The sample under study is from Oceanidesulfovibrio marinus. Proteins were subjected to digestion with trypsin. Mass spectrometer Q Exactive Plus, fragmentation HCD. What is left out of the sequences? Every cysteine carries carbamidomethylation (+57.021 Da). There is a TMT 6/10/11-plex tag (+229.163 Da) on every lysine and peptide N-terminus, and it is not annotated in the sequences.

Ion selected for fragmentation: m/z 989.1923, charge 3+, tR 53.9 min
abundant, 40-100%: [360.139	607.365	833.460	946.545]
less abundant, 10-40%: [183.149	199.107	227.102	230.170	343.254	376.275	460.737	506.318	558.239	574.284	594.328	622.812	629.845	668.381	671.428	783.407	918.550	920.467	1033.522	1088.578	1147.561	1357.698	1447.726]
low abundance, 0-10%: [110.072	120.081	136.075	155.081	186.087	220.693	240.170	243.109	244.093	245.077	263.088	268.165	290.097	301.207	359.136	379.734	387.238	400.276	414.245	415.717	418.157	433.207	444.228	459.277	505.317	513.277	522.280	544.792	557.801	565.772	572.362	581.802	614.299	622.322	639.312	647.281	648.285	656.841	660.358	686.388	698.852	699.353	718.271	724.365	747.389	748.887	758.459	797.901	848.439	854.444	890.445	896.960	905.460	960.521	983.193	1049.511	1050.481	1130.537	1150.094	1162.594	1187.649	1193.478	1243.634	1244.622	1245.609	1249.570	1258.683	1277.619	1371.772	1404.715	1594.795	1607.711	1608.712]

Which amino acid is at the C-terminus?
Lysine, symbol K.

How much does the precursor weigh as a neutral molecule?
Neutral mass = 3 × (m/z − 1.00728) = 2964.555 Da.

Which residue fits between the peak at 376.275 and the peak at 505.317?
The gap is 129.042, which matches glutamate (E), residue mass 129.043.

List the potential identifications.
AGTLVSSDQVALFGLDLEHDYEK (0.99)

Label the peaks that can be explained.
110.07 H immonium
120.08 F immonium
136.08 Y immonium
230.17 whole tag
290.10 SSD internal
301.21 b1
376.28 y1
418.16 SSDQ internal
433.21 FGLD internal
459.28 b3
460.74 y5++
505.32 y2
572.36 b4
581.80 y7++
639.31 y8++
668.38 y3
671.43 b5
724.37 y10++
758.46 b6
783.41 y4
797.90 y11++
854.44 y12++
920.47 y5
960.52 b8
983.19 precursor-H2O+++
1049.51 y6
1088.58 b9
1162.59 y7
1187.65 b10
1258.68 b11
1277.62 y8
1371.77 b12
1447.73 y10
1594.80 y11
Probable second peptide in the scan: AVMESTGQNPIPGIFGPGTYCPTPED, 3+, precursor 988.81. Ions: y2 263.09, y3 360.14, b2 400.28, y5 558.24, b4 660.36, y6 718.27, b5 747.39, b6 848.44, b7 905.46, b8 1033.52, b9 1147.56, y11 1193.48, b11 1357.70, y15 1607.71